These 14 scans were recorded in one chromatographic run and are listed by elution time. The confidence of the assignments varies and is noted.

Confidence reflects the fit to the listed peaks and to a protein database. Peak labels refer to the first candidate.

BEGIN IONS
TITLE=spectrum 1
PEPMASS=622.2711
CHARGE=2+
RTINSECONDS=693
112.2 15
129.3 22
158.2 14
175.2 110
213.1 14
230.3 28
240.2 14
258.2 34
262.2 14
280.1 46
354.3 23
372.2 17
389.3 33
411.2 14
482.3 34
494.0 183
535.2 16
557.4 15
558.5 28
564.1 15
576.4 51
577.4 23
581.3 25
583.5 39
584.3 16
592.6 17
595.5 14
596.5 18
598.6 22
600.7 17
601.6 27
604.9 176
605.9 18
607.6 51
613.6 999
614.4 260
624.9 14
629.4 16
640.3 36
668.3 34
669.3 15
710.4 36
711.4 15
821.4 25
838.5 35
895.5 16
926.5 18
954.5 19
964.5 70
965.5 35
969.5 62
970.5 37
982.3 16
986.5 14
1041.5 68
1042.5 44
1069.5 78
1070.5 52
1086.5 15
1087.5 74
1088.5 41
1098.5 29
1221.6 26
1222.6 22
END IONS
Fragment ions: no assignments
Sequences that fit: unidentified

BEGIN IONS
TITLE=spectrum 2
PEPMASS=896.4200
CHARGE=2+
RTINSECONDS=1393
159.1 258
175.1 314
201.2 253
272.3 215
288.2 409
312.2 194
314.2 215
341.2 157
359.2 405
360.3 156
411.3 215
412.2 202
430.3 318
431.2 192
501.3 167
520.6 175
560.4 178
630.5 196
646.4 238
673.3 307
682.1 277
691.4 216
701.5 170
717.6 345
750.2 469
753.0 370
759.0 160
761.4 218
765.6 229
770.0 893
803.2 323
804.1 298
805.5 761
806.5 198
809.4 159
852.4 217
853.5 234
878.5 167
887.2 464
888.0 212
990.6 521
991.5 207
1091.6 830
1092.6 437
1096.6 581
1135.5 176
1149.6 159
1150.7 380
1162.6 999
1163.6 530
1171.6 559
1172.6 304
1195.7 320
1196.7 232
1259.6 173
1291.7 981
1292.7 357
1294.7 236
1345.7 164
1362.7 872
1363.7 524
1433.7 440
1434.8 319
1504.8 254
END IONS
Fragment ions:
  159.1 b2
  175.1 y1
  288.2 b3
  341.2 b4-H2O
  359.2 b4
  430.3 b5
  501.3 b6
  560.4 y6
  630.5 b7
  646.4 y12++
  682.1 y13++
  691.4 y7
  701.5 b8
  717.6 y14++
  753.0 y15++
  805.5 y8
  806.5 y8 13C
  809.4 b17++
  887.2 prec-H2O++
  990.6 y9
  991.5 y9 13C
  1091.6 y10
  1092.6 y10 13C
  1162.6 y11
  1163.6 y11 13C
  1291.7 y12
  1292.7 y12 13C
  1345.7 y13-NH3
  1362.7 y13
  1363.7 y13 13C
  1433.7 y14
  1434.8 y14 13C
  1504.8 y15
Sequences that fit:
#1 SAEAAAEATK[Carbamidomethyl]NMEAGAGR | fairly high, 90%
Monoisotopic mass: 1790.8217 Da | Mass error: +2.1 ppm

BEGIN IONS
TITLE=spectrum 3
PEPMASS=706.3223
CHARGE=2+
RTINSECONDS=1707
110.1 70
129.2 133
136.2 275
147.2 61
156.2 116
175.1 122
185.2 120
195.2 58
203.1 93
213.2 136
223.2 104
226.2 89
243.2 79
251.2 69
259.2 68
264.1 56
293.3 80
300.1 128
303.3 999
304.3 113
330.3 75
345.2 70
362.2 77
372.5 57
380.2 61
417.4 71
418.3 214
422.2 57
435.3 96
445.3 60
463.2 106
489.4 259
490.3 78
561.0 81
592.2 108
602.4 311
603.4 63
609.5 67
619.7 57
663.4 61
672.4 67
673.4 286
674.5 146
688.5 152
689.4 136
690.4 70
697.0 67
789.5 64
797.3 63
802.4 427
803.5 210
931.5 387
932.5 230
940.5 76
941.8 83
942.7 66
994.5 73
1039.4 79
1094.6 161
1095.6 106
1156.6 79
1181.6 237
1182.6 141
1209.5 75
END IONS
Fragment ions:
  136.2 Y immonium
  175.1 y1
  203.1 a2
  213.2 b2-H2O
  300.1 b3-H2O
  303.3 y2
  418.3 y3
  463.2 b4-H2O
  489.4 y4
  490.3 y4 13C
  592.2 b5-H2O
  602.4 y5
  603.4 y5 13C
  673.4 y6
  674.5 y6 13C
  802.4 y7
  803.5 y7 13C
  931.5 y8
  932.5 y8 13C
  994.5 b9
  1094.6 y9
  1095.6 y9 13C
  1181.6 y10
  1182.6 y10 13C
  1209.5 a11
Sequences that fit:
#1 ETSYEEALAN[Deamidated]QR | fairly high, 90%
#2 ETSYEEALANQ[Deamidated]R | very low, 10%
The doubt is over which residue is modified.
Monoisotopic mass: 1410.6263 Da | Mass error: +2.7 ppm

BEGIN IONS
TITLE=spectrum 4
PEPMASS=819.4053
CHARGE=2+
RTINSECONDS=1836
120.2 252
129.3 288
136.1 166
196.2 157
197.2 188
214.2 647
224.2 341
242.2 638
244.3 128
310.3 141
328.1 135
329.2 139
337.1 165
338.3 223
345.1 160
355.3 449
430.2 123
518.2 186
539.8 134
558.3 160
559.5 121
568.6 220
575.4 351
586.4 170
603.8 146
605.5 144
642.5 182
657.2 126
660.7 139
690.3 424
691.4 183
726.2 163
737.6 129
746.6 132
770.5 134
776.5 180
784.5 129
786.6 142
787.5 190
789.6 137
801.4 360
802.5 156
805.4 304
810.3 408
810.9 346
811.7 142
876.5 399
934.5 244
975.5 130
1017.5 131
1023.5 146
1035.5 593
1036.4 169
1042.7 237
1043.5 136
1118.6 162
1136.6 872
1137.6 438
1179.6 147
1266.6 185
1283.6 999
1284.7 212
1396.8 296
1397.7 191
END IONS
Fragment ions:
  120.2 F immonium
  129.3 y1-H2O
  214.2 a2
  224.2 b2-H2O
  242.2 b2
  244.3 y2-NH3
  338.3 b3-NH3
  355.3 b3
  518.2 y4 or y9++
  558.3 y5-NH3
  575.4 y5
  586.4 b5-NH3
  642.5 y11++
  690.3 y6
  691.4 y6 13C
  746.6 b13++ or y13-H2O++
  805.4 y7
  810.3 prec-H2O++
  934.5 y8
  1017.5 y9-H2O
  1035.5 y9
  1036.4 y9 13C
  1118.6 y10-H2O
  1136.6 y10
  1137.6 y10 13C
  1266.6 y11-NH3
  1283.6 y11
  1284.7 y11 13C
  1396.8 y12
  1397.7 y12 13C
Sequences that fit:
#1 QLIFTTEDN[Deamidated]GKENK | high, 98%
Monoisotopic mass: 1636.7944 Da | Mass error: +1.0 ppm

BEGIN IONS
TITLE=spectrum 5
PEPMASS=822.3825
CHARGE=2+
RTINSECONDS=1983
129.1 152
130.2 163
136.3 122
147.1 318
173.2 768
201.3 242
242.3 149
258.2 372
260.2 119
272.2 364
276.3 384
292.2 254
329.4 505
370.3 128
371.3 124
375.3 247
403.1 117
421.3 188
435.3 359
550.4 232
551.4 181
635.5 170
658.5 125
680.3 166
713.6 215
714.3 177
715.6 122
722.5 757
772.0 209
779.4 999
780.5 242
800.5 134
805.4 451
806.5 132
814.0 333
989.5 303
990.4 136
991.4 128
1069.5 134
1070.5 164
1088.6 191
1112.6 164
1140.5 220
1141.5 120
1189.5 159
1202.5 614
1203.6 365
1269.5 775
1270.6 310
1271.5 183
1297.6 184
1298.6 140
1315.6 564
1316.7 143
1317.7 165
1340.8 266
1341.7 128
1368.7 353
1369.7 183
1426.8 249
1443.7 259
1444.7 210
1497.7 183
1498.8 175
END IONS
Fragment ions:
  129.1 y1-H2O
  130.2 y1-NH3
  147.1 y1
  173.2 a2
  201.3 b2
  258.2 y2-H2O
  276.3 y2
  329.4 b3
  375.3 y3
  658.5 y11++
  713.6 y12-H2O++
  722.5 y12++
  772.0 y13++
  989.5 y8
  990.4 y8 13C
  1088.6 y9
  1112.6 a10
  1140.5 b10
  1141.5 b10 13C
  1202.5 y10
  1203.6 y10 13C
  1269.5 b11
  1270.6 b11 13C
  1315.6 y11
  1316.7 y11 13C
  1368.7 b12
  1369.7 b12 13C
  1426.8 y12-NH3
  1443.7 y12
  1444.7 y12 13C
  1497.7 b13
  1498.8 b13 13C
Sequences that fit:
#1 TVQLNVC[Carbamidomethyl]SSEEVEK, carrying a sodium ion in place of a proton (+21.982 Da) at an undetermined site | fairly high, 90%

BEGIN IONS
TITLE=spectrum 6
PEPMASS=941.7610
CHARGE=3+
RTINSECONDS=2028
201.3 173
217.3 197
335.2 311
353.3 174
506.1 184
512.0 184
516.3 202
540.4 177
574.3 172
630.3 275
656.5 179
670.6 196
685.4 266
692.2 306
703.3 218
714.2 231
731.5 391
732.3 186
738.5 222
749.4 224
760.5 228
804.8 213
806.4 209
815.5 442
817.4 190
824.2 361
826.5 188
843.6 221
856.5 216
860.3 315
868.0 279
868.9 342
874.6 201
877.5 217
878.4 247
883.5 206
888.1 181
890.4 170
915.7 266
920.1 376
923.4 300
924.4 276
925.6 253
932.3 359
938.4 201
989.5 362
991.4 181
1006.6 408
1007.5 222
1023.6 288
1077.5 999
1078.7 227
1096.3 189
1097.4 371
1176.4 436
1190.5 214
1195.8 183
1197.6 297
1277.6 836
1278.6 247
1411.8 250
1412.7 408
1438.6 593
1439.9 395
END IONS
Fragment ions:
  335.2 y3
  685.4 b7-H2O
  692.2 y6
  703.3 b7
  738.5 b14++
  749.4 y7
  815.5 b16-H2O++
  817.4 b8 or y16++
  824.2 b16++
  877.5 y8
  932.3 b9
  1006.6 y9
  1007.5 y9 13C
  1077.5 y10
  1078.7 y10 13C
  1176.4 y11
  1190.5 b11
  1277.6 y12 or b12
Sequences that fit:
#1 TTDEGAKNN[Deamidated]EESPTATVAEQGEDITSK | medium, 65%
#2 TTDEGAKN[Deamidated]NEESPTATVAEQGEDITSK | very low, 30%
The doubt is over which residue is modified.

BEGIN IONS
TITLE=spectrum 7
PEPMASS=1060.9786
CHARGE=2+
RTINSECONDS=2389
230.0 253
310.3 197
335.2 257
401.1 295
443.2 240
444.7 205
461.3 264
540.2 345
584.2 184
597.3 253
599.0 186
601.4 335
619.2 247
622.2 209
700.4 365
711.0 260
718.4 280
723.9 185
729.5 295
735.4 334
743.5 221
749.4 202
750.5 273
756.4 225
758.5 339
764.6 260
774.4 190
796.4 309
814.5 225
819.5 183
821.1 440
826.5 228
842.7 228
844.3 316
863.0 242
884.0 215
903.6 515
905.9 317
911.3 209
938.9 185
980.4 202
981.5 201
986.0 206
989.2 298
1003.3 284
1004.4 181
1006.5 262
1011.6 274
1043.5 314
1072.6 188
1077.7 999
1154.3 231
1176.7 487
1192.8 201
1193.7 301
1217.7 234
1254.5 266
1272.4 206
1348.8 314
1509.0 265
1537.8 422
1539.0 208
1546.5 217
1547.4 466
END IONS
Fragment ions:
  230.0 b2
  335.2 y3
  749.4 y7
  756.4 b7-NH3
  826.5 b8-H2O
  844.3 b8
  1006.5 y9
  1077.7 y10
  1176.7 y11
  1348.8 y13
Sequences that fit:
#1 N[Deamidated]NEESPTATVAEQGEDITSK | low, 55%
#2 NN[Deamidated]EESPTATVAEQGEDITSK | low, 40%
The doubt is over which residue is modified.

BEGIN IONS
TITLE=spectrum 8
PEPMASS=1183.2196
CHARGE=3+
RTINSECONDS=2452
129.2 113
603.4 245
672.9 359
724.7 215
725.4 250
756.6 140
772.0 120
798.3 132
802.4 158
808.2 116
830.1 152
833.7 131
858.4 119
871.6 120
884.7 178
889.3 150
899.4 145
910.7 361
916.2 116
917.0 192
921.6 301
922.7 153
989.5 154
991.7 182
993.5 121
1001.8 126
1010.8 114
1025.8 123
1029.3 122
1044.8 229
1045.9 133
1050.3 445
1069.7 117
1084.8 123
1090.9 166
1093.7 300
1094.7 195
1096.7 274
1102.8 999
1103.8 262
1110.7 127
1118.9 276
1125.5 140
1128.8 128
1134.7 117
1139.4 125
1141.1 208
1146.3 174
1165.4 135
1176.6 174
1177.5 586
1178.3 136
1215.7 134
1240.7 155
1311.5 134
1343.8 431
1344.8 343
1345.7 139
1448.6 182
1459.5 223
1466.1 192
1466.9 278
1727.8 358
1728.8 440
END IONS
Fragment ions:
  129.2 y1-H2O
  603.4 y5
  724.7 b13++
  830.1 b15++
  899.4 b9-NH3
  916.2 b9 or y23+++
  989.5 y8
  1001.8 y17++
  1044.8 b19++
  1050.3 y18++
  1093.7 b20-H2O++
  1102.8 b20++
  1118.9 y19++
  1165.4 b11-NH3
  1215.7 b22++
  1311.5 b12
  1343.8 y11
  1344.8 y11 13C
  1448.6 b13
  1466.1 y26++
Sequences that fit:
#1 KNEEDGGADEHEHPLTSELDPEKEQEIETIK via the M+1 peak | fairly high, 90%
Monoisotopic mass: 3545.6282 Da

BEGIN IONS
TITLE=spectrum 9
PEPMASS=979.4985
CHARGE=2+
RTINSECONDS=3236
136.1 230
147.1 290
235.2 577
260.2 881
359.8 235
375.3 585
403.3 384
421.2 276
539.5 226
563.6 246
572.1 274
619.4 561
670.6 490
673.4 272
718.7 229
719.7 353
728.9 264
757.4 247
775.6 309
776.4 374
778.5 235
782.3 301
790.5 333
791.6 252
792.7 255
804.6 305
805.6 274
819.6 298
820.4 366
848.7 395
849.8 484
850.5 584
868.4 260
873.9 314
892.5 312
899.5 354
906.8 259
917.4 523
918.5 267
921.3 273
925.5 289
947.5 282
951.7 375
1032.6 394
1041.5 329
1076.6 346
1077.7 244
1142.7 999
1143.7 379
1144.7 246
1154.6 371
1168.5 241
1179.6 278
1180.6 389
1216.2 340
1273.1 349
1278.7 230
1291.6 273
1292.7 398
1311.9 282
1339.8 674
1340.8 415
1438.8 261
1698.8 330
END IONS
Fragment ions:
  136.1 Y immonium
  147.1 y1
  235.2 a2
  260.2 y2
  375.3 y3
  403.3 b4-H2O
  421.2 b4
  619.4 y5
  776.4 a7
  790.5 y7
  792.7 b14++
  804.6 b7
  820.4 y14++
  848.7 y15++
  917.4 b8
  918.5 b8 13C
  1041.5 y9
  1154.6 y10
  1168.5 b10
  1291.6 y11
  1339.8 b12
  1340.8 b12 13C
  1438.8 y12
  1698.8 b15
Sequences that fit:
#1 VYGTVFHINHGNPFN[Deamidated]LK | high, 99%
Monoisotopic mass: 1956.9846 Da | Mass error: -1.1 ppm

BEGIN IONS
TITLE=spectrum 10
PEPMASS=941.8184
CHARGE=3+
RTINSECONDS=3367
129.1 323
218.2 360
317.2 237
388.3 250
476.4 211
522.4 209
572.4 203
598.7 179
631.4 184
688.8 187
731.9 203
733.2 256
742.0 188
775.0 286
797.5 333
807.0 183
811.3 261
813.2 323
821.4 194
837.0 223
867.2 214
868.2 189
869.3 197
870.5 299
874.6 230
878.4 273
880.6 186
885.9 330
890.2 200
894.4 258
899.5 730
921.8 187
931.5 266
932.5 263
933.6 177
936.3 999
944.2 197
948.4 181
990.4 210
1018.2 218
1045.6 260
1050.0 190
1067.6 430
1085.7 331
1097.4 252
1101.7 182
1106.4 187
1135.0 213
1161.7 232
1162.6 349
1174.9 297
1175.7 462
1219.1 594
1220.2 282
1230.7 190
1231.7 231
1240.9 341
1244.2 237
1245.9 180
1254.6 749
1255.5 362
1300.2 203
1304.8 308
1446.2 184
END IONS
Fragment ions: no assignments
Sequences that fit: no reliable match

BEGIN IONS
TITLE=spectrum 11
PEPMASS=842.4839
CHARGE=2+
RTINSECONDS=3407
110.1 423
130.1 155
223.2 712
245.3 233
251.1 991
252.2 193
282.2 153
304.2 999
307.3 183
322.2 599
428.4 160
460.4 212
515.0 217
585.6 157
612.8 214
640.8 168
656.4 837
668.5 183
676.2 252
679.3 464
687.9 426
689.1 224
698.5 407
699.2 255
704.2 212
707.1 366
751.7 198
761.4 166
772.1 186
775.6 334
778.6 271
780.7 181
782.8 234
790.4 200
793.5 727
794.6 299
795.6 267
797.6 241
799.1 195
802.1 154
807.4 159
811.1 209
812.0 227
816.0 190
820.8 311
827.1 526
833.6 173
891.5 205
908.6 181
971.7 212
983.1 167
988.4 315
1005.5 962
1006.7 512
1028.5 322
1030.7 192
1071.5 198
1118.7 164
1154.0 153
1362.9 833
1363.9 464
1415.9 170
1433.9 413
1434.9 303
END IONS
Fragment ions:
  130.1 y1-NH3
  223.2 a2
  251.1 b2
  304.2 b3-H2O
  322.2 b3
  460.4 y4
  515.0 b9++
  612.8 b11++
  656.4 y6
  679.3 b6
  793.5 y7
  794.6 y7 13C
  833.6 prec-H2O++
  891.5 b8
  908.6 y8
  1005.5 y9
  1006.7 y9 13C
  1028.5 b9
  1118.7 y10
  1362.9 y12
  1363.9 y12 13C
  1415.9 y13-H2O
  1433.9 y13
  1434.9 y13 13C
Sequences that fit:
#1 HLAPFLPN[Deamidated]HPVISLK | high, 98%
Monoisotopic mass: 1682.9508 Da | Mass error: +1.4 ppm

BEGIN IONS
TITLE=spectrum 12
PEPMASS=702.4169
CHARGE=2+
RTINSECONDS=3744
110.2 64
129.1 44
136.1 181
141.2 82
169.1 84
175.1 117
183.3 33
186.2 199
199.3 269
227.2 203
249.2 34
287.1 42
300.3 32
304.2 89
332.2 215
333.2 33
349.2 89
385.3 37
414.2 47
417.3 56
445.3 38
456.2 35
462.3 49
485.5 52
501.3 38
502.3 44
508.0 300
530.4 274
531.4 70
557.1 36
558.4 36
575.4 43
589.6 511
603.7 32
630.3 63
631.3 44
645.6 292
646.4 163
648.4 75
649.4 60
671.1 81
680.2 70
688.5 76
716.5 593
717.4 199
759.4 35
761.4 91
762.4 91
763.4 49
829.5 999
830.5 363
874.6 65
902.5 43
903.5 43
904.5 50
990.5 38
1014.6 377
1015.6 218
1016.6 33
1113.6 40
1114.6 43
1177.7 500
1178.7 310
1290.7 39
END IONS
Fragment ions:
  136.1 Y immonium
  175.1 y1
  199.3 a2
  227.2 b2
  287.1 y2-NH3
  304.2 y2
  417.3 y3
  508.0 y8++
  530.4 y4
  531.4 y4 13C
  558.4 b4-NH3
  575.4 b4
  589.6 y9++
  688.5 b5
  716.5 y6
  717.4 y6 13C
  759.4 b6
  829.5 y7
  830.5 y7 13C
  874.6 b7
  1014.6 y8
  1015.6 y8 13C
  1177.7 y9
  1178.7 y9 13C
  1290.7 y10
Sequences that fit:
#1 LLYK[Carbamidomethyl]LADLIER | fairly high, 90%
Monoisotopic mass: 1402.8184 Da | Mass error: +0.6 ppm

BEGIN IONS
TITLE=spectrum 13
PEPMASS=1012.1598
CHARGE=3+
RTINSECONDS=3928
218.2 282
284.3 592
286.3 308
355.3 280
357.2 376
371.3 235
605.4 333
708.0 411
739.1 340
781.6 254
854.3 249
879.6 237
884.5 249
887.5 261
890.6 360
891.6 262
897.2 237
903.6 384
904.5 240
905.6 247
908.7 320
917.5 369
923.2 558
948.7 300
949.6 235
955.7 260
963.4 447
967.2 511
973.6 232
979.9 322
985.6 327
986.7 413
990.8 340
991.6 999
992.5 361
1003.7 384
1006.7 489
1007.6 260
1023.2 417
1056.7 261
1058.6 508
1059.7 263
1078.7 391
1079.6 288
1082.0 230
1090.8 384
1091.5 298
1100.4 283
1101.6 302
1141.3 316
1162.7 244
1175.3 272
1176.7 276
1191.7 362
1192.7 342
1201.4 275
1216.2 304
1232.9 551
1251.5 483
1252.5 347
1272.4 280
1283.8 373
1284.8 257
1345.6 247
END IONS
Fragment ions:
  284.3 y2
  286.3 b3
  355.3 y3
  357.2 b4
  605.4 y5
  708.0 b14++
  781.6 b15++
  879.6 y16++
  917.5 y26+++
  955.7 y27+++
  973.6 y9-H2O
  986.7 y18++
  991.6 y9
  992.5 y9 13C
  1078.7 y10
  1079.6 y10 13C
  1090.8 y20++
  1162.7 b12
  1191.7 y11
  1192.7 y11 13C
  1232.9 y23++
  1272.4 b25++
Sequences that fit:
#1 VADALTNAVAHVDDM[Oxidation]PNALSALSDLHAHK with a sodium ion in place of a proton (+21.982 Da) (unlocalised) | fairly high, 90%

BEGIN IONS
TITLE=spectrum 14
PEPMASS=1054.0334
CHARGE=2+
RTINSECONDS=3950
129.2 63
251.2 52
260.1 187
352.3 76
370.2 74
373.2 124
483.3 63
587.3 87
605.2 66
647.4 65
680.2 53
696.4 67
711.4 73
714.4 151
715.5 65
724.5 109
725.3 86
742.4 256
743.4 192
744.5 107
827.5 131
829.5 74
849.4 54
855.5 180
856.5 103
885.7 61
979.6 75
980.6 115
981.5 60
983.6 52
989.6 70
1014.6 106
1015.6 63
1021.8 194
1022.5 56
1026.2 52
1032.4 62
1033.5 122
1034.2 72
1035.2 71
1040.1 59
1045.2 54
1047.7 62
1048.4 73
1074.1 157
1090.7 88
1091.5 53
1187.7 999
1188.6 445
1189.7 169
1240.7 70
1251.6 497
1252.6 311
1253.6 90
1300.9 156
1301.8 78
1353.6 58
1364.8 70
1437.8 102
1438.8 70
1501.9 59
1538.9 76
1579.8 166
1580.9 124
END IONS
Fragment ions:
  260.1 b2
  373.2 b3
  587.3 b5-H2O
  605.2 b5
  711.4 y5
  714.4 a6
  724.5 b6-H2O
  742.4 b6
  827.5 a7
  855.5 b7
  856.5 b7 13C
  1251.6 y11
  1252.6 y11 13C
  1364.8 y12
  1501.9 y13
Sequences that fit:
#1 MQIMTHLPGAISDM[Oxidation]IYIR via the M+1 peak | fairly high, 90%
Monoisotopic mass: 2105.0472 Da

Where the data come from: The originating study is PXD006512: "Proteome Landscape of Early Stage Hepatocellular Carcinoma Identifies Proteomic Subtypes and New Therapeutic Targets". Species of origin: Homo sapiens. Proteomic profiling of tumor and paired non-tumor liver tissues from patients with early-stage hepatocellular carcinoma, used to define proteomic subtypes with different clinical outcomes and candidate therapeutic targets. Each sample was pre-fractionated and analysed label-free. Digestion was done with trypsin. Peptides were fragmented with HCD and the spectra were recorded on Orbitrap Fusion. MS2 resolution: low (0.5 m/z tolerance).